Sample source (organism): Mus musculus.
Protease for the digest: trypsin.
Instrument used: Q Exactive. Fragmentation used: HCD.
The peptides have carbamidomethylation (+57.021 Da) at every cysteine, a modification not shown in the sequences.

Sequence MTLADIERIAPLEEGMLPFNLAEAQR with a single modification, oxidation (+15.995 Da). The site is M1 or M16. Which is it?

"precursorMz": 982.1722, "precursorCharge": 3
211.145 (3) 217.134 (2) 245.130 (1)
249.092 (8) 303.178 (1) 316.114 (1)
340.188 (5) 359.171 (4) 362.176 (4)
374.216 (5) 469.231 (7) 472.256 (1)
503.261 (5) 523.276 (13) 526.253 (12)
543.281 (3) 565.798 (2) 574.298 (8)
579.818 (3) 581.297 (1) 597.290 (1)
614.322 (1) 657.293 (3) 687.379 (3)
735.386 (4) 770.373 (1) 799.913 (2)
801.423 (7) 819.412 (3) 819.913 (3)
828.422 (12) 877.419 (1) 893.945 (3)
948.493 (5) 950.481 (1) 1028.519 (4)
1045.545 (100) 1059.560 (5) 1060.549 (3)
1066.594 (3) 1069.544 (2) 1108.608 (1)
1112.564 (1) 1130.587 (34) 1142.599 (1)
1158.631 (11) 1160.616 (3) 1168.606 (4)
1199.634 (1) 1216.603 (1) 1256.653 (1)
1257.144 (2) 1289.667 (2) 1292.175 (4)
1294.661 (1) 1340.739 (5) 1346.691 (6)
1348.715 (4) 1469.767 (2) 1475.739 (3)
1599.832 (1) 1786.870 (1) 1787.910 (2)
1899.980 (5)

Assigned site M1: M(+15.99)TLADIERIAPLEEGMLPFNLAEAQR. Supporting ion data: b2 at 249.092, b15++ at 828.422 and b10 at 1130.587. Fit: M1, not M16.

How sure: 99%
Peaks accounted for: internal PL at 211.145 | internal PF-CO at 217.134 | internal PF at 245.130 | b2 at 249.092 | y2 at 303.178 | internal EEG at 316.114 | internal PLE at 340.188 | internal PFN at 359.171 | b3 at 362.176 | y3 at 374.216 | internal PLEE at 469.231 | internal LPFN at 472.256 | y4 at 503.261 | y9++ at 523.276 | internal PLEEG at 526.253 | b10++ at 565.798 | y5 at 574.298 | y10++ at 579.818 | b11++ at 614.322 | internal PLEEGM at 657.293 | y6 at 687.379 | b13++ at 735.386 | b14++ at 799.913 | y7 at 801.423 | b15-H2O++ at 819.412 | b15-NH3++ at 819.913 | b15++ at 828.422 | b16++ at 893.945 | y8 at 948.493 | b17++ at 950.481 | y9-NH3 at 1028.519 | y9 at 1045.545 | b9 at 1059.560 | b10-CH4SO at 1066.594 | y19-NH3++ at 1069.544 | b10-H2O at 1112.564 | b10 at 1130.587 | y20++ at 1142.599 | y10 at 1158.631 | y22++ at 1256.653 | y22++ iso1 at 1257.144 | y11 at 1289.667 | y23++ at 1292.175 | b12 at 1340.739 | y12 at 1346.691 | y24++ at 1348.715 | b13 at 1469.767 | y13 at 1475.739 | b16 at 1786.870 | b17 at 1899.980